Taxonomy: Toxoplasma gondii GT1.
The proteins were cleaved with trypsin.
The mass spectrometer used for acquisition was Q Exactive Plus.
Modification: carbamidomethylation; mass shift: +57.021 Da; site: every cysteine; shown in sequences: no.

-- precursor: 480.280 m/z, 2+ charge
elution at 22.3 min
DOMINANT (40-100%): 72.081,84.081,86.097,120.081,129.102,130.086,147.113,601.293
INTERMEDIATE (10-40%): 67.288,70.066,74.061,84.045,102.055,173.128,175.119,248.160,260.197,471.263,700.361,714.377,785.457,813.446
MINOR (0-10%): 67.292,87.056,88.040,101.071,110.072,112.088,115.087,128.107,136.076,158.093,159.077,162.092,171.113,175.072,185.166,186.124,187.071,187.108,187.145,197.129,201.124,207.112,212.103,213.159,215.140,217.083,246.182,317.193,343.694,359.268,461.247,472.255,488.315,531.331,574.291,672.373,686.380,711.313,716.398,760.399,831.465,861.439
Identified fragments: 147.113 (y(1)) | 260.197 (y(2)) | 359.268 (y(3)) | 488.315 (y(4)) | 472.255 (b(4)) | 601.293 (b(5)) | 700.361 (b(6)) | 813.446 (b(7)) | 129.102 (y(1)-H2O) | 130.086 (y(1)-NH3) | 785.457 (a(7)) | 173.128 (int. TV-CO) | 185.166 (int. VL-CO) | 201.124 (int. TV) | 213.159 (int. VL) | 217.083 (int. DT) | 72.081 (imm(V)) | 74.061 (imm(T)) | 84.045 (imm(E-H2O)) | 84.081 (imm(K-NH3)) | 86.097 (imm(L/I)) | 88.040 (imm(D)) | 102.055 (imm(E)) | 112.088 (imm(R-NH3))
Top candidate: RDTVEVLK (0.90)
Formula: C41H74N12O14
Bonds covered: 4 of 7
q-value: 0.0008
Precursor neutral mass: 958.545 Da
Stretches of unproven order: R1-V4